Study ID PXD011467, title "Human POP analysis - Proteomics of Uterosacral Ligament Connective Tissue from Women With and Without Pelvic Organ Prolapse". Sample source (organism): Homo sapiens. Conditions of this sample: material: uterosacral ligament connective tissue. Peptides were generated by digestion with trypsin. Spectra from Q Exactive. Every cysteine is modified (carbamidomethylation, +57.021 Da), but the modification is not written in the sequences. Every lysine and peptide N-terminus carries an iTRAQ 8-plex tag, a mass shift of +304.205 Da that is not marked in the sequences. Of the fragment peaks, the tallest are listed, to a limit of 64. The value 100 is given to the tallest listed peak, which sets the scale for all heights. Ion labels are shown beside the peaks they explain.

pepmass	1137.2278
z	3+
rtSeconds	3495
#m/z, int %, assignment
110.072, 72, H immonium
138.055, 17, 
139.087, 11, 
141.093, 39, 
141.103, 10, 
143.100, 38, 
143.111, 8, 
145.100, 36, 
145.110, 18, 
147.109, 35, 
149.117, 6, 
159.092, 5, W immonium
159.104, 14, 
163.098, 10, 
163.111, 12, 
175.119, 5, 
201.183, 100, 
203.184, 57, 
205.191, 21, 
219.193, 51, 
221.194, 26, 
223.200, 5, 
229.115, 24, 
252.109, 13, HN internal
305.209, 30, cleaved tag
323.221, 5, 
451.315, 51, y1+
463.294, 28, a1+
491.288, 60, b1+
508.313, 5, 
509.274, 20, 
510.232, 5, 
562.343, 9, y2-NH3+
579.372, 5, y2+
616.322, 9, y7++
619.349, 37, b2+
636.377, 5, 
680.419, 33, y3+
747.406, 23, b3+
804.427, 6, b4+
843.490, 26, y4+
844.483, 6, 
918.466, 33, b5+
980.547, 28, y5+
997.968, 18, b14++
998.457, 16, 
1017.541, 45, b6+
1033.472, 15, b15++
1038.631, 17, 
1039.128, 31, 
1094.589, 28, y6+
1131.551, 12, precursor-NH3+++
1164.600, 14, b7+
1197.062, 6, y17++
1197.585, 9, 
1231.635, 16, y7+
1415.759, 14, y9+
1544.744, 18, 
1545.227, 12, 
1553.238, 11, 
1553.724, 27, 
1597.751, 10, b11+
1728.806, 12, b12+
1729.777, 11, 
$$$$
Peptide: WQQGNVFSCSVMHEALHNHYTQK - 0.99
Modified residues: only the fixed ones | Elemental formula: C136[13C]14H225N43[15N]2O42S2 | Mass error: -2.6 ppm | Bonds covered: 18 of 22 | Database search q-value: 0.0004 | Neutral mass: 3408.662 Da | Order taken from the database: S8-V11, H13-E14